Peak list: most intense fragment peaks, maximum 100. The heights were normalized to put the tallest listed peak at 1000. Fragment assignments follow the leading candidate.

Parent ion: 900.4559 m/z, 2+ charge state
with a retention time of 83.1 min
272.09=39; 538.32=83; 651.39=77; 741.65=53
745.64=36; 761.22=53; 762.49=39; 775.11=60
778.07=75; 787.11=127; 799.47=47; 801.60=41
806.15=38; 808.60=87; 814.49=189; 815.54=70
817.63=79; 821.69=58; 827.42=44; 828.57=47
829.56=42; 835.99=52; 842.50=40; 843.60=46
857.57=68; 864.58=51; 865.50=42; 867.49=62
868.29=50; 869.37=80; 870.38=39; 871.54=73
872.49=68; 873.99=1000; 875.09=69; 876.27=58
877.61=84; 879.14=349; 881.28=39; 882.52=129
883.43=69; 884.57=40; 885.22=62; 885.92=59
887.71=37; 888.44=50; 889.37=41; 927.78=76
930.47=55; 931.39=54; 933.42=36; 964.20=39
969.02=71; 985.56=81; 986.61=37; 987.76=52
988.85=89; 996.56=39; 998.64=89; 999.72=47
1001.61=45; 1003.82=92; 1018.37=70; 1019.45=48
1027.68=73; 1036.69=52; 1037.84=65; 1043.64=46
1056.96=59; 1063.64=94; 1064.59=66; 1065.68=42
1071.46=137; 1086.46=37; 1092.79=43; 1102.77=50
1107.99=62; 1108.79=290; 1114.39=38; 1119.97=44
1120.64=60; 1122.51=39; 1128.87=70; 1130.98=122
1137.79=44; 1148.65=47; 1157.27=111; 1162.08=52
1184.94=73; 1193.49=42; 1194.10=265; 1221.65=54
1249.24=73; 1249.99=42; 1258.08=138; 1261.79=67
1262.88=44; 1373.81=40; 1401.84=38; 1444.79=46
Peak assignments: y4 at 538.32, y5 at 651.39, y6 at 814.49, y8 at 998.64, y13 at 1444.79, y14^2 at 787.11, b8 at 801.60, b9 at 872.49, b10 at 985.56, b11 at 1148.65, b12 at 1261.79, b15-H2O^2 at 808.60, a11 at 1120.64, y6 13C at 815.54, b10 13C at 986.61, y8 13C at 999.72, b12 13C at 1262.88
Candidates, best first: {"IIQAGC[+57.0215]SAAIYLSERF picked at isotope +1": "40%"}
Observed mass: 1798.897 Da (M+1 peak)

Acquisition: Taxonomy: Mus musculus. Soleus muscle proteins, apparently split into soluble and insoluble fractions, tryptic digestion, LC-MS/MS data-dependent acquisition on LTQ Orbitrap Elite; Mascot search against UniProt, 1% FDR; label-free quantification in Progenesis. Proteins were proteolysed with trypsin. MS/MS on LTQ Orbitrap Elite, fragmentation by CID. The fragment scans are low resolution (about ±0.5 m/z).